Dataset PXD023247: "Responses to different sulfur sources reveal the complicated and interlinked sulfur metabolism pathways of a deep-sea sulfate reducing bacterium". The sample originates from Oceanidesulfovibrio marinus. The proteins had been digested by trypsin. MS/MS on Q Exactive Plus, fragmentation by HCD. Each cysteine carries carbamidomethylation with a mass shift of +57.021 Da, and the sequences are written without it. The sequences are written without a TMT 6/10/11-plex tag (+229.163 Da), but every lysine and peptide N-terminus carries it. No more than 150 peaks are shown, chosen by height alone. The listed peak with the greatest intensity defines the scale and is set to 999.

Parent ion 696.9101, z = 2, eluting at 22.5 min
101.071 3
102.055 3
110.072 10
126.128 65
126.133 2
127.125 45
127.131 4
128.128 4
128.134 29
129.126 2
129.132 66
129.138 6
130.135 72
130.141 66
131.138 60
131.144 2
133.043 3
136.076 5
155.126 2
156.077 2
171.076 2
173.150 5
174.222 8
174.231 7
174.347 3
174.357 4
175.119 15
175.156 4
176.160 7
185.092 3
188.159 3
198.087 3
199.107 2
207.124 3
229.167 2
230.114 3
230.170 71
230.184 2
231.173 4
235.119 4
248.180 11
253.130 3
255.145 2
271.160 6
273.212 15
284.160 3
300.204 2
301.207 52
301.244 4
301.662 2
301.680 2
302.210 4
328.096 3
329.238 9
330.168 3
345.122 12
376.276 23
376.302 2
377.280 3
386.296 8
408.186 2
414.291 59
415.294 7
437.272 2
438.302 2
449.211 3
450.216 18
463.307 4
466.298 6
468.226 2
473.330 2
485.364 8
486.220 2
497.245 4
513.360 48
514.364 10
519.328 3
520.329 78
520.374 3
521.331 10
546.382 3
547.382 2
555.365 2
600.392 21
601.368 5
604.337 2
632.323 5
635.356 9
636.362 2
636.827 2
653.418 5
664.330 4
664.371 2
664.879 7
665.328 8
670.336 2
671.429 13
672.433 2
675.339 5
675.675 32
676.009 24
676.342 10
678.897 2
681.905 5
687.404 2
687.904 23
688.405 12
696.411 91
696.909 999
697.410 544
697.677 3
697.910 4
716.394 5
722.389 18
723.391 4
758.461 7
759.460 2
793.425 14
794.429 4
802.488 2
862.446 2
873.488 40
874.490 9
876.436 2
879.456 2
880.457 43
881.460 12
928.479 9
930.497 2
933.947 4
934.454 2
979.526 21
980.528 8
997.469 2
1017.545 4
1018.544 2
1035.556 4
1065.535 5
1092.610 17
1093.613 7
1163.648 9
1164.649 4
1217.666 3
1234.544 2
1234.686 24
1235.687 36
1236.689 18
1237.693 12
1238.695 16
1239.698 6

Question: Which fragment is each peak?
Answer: 376.276 (y1+), 463.307 (y2+), 520.329 (y3+), 635.356 (y4+), 722.389 (y5+), 793.425 (y6+), 880.457 (y7+), 979.526 (y8+), 1092.610 (y9+), 301.207 (b1+), 414.291 (b2+), 513.360 (b3+), 600.392 (b4+), 671.429 (b5+), 758.461 (b6+), 873.488 (b7+), 1017.545 (b9+), 862.446 (y7-H2O+), 653.418 (b5-H2O+), 273.212 (a1+), 386.296 (a2+), 485.364 (a3+), 687.904 (prec-H2O++), 696.909 (prec++), 230.170 (tag ion), 126.128 (reporter ion), 126.133 (reporter ion), 127.125 (reporter ion), 127.131 (reporter ion), 128.128 (reporter ion), 128.134 (reporter ion), 129.126 (reporter ion), 129.132 (reporter ion), 129.138 (reporter ion), 130.135 (reporter ion), 130.141 (reporter ion), 131.138 (reporter ion), 131.144 (reporter ion), 231.173 (tag ion M+1), 377.280 (y1+ M+1), 415.294 (b2+ M+1), 514.364 (b3+ M+1), 521.331 (y3+ M+1), 636.362 (y4+ M+1), 672.433 (b5+ M+1), 688.405 (prec-H2O++ M+1), 697.410 (prec++ M+1), 697.910 (prec++ M+2), 723.391 (y5+ M+1), 759.460 (b6+ M+1), 794.429 (y6+ M+1), 874.490 (b7+ M+1), 881.460 (y7+ M+1), 980.528 (y8+ M+1), 1018.544 (b9+ M+1), 1093.613 (y9+ M+1)

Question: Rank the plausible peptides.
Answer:
1. ALVSASDGSK (99%)
Another precursor seems to contribute: VHPDDAEILR (2+, m/z 697.39): 175.119 (y1+), 466.298 (b2+), 601.368 (y5+), 716.394 (y6+), 928.479 (y8+), 1065.535 (y9+)